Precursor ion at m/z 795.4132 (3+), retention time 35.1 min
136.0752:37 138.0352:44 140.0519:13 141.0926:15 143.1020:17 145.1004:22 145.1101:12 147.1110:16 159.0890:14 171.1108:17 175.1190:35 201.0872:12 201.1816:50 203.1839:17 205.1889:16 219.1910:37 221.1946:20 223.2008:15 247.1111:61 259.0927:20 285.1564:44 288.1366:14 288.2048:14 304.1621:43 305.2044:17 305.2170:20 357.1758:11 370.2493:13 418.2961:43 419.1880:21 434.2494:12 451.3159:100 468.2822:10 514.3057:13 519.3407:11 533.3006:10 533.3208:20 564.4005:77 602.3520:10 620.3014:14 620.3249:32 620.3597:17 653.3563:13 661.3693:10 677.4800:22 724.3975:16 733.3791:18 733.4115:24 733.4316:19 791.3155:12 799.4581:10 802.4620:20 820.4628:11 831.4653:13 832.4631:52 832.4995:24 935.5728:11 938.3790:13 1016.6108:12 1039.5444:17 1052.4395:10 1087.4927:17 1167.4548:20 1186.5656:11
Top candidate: VANIESGGEFTVSSAEEIIK[iTRAQ8plex]
ID confidence: moderate
Next best: none
Identified fragments: b2 171.1108; b3 285.1564; int(NIE) 357.1758; y1 451.3159; y5++ 468.2822; y2 564.4005; y3 677.4800; y5 935.5728; b11-H2O 1087.4927; b12-H2O 1186.5656

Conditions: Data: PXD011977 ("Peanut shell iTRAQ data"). The sample material stems from Arachis hypogaea. Digestion was done with trypsin. Mass spectrometer used: TripleTOF 5600.